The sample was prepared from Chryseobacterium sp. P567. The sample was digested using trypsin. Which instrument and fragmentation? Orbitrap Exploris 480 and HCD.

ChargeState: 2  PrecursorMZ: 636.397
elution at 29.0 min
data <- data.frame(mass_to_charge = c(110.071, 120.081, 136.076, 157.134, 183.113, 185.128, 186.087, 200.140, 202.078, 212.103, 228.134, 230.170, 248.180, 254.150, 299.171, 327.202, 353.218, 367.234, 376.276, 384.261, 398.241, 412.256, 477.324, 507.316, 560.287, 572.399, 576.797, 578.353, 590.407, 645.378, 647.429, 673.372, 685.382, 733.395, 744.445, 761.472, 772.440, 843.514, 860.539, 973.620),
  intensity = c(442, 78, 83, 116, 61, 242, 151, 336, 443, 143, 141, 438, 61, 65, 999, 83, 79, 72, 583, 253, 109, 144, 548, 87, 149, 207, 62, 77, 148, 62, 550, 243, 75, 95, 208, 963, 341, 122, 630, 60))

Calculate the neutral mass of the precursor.
1270.779 Da, calculated as (m/z − 1.00728) × 2.

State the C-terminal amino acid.
K (lysine).

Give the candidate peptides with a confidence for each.
- IANIVNGLTK[+229.1629] [99%]

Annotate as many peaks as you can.
376.276 = y(1)+ | 477.324 = y(2)+ | 590.407 = y(3)+ | 647.429 = y(4)+ | 761.472 = y(5)+ | 860.539 = y(6)+ | 973.620 = y(7)+ | 185.128 = b(2)+ | 299.171 = b(3)+ | 412.256 = b(4)+ | 572.399 = y(3)-H2O+ | 744.445 = y(5)-NH3+ | 843.514 = y(6)-NH3+ | 157.134 = a(2)+ | 384.261 = a(4)+ | 186.087 = internal AN | 200.140 = internal NI-CO | 228.134 = internal NI | 327.202 = internal NIV | 398.241 = internal ANIV | 230.170 = cleaved tag

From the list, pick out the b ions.
b2, b3 and b4.

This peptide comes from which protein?
Bifunctional (P)ppGpp synthetase/guanosine-3',5'-bis(Diphosphate) 3'-pyrophosphohydrolase (EU348_09635, A0A411DM37, Chryseobacterium indologenes), residues 106 to 115; the same sequence is also encoded elsewhere (other genes: 4).

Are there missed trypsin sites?
No, none.

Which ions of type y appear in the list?
y1, y2, y3, y4, y5, y6 and y7.